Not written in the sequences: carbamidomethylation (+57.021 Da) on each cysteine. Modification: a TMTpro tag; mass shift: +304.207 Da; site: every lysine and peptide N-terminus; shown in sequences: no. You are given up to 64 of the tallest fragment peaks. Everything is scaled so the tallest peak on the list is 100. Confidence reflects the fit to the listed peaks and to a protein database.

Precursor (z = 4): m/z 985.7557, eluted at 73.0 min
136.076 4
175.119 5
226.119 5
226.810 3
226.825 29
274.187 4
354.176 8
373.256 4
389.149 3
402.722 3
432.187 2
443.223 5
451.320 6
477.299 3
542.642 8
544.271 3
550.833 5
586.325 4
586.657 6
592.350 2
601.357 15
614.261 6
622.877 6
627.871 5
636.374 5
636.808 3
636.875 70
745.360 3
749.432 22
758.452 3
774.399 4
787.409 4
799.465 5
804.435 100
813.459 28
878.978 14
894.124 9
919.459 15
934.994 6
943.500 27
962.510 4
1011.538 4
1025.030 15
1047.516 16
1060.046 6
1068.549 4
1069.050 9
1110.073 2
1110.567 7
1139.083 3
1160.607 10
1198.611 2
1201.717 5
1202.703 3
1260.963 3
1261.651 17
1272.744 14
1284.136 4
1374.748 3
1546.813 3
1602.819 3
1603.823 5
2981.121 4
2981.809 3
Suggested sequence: SKEFTAPQQMEYSTTGGNLTLQDPGNYVVR
Confidence in the match: very high
Alternative assignments: nothing close
Chemical formula: C160[13C]14H273N41[15N]4O56S | Calculated monoisotopic mass: 3938.9970 Da | Matched intensity: 77% | Bonds covered: 20 of 29 | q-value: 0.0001 | Species: Bdellovibrio bacteriovorus | Measured neutral mass: 3938.994 Da | Residues whose order the peaks leave open: S1-E3, P7-Q8, G16-N18, P24-Y27
Peak labels: 136.08 = Imm-Y, 175.12 = y1, 226.12 = internal PQ, 274.19 = y2, 354.18 = internal PQQ, 373.26 = y3, 389.15 = internal QME, 402.72 = y7++, 432.19 = internal PGNY, 477.30 = b3++, 550.83 = b4++, 592.35 = b5-H2O++, 601.36 = b5++, 614.26 = internal PQQME, 627.87 = b6-H2O++, 636.88 = b6++, 749.43 = b8++, 787.41 = y7-NH3, 804.44 = y7, 813.46 = b9++, 878.98 = b10++, 919.46 = y8, 934.99 = b11-NH3++, 943.50 = b11++, 1025.03 = b12++, 1047.52 = y9, 1068.55 = b13++, 1069.05 = b13++ M+1, 1110.07 = b14-H2O++, 1110.57 = b14-NH3++, 1160.61 = y10, 1201.72 = b5, 1261.65 = y11, 1272.74 = b6, 1374.75 = y12, 1602.82 = y15, 1603.82 = y15 M+1

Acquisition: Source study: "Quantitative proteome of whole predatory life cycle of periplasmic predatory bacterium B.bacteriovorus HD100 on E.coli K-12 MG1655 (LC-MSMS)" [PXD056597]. The biological source of the sample is Bdellovibrio bacteriovorus HD100. Cell pellets boiled in SDS/DTT, SP3 cleanup, trypsin digestion, TMTpro 18-plex labelling with pooled reference, high-pH reversed-phase prefractionation into 9 pools, nano-LC C18 DDA on Orbitrap with HCD. Sample details: strain: HD100 and K-12 MG1655; material: cell pellet; genotype: wild type; medium: Ca/HEPES buffer. The protein sample was treated with trypsin for digestion. Recorded on Orbitrap Fusion Lumos.